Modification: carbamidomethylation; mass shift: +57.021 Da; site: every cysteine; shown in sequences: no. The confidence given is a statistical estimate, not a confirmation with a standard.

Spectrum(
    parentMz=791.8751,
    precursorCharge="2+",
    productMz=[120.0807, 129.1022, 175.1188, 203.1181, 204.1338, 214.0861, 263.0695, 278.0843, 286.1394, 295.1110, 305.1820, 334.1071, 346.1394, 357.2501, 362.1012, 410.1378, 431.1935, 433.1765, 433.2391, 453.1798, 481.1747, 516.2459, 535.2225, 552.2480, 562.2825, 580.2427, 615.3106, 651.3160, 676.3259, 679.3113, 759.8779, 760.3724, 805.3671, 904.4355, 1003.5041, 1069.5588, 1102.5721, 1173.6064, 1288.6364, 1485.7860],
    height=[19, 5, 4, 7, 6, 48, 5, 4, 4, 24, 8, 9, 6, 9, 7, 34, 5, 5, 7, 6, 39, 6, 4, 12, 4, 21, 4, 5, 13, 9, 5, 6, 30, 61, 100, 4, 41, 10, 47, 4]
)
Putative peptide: FM(ox)DAVVVENEQTGK
Reliability: high
Formula: C67H107N17O25S
Calculated monoisotopic mass: 1581.7345 Da
Error: +0.7 ppm
Backbone bonds with an ion: 11 of 13
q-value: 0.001
Precursor neutral mass: 1581.736 Da
Residues the ladder does not order: F1-M2, G13-K14
Ion assignments:
- y2, 204.1338
- y3, 305.1820
- y4, 433.2391
- y5, 562.2825
- y6, 676.3259
- y7, 805.3671
- y8, 904.4355
- y9, 1003.5041
- y10, 1102.5721
- y11, 1173.6064
- y12, 1288.6364
- b2, 295.1110
- b3, 410.1378
- b4, 481.1747
- b5, 580.2427
- b6, 679.3113
- y1-H2O, 129.1022
- b3-CH4SO, 346.1394
- b5-CH4SO, 516.2459
- b6-CH4SO, 615.3106
- b7-H2O, 760.3724
- a4, 453.1798
- a5, 552.2480
- a6, 651.3160
- precursor-CH4SO^2+, 759.8779
- int M(ox)D, 263.0695
- int DAV, 286.1394
- int M(ox)DA, 334.1071
- int M(ox)DAV, 433.1765
- imm(F), 120.0807

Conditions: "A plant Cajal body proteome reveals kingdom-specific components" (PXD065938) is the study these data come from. Origin (species): Nicotiana benthamiana. Experimental condition: material: leaf nuclear fractions and isolated Cajal bodies; extract: fluorescence-activated sorted nuclei and particles, crosslink reversed; method: label-free, Orbitrap Exploris 480, top20 HCD; pooled peak list. The proteins underwent trypsin digestion. The peak lists were processed by MaxQuant, which moves fragments of known charge to their 1+ m/z.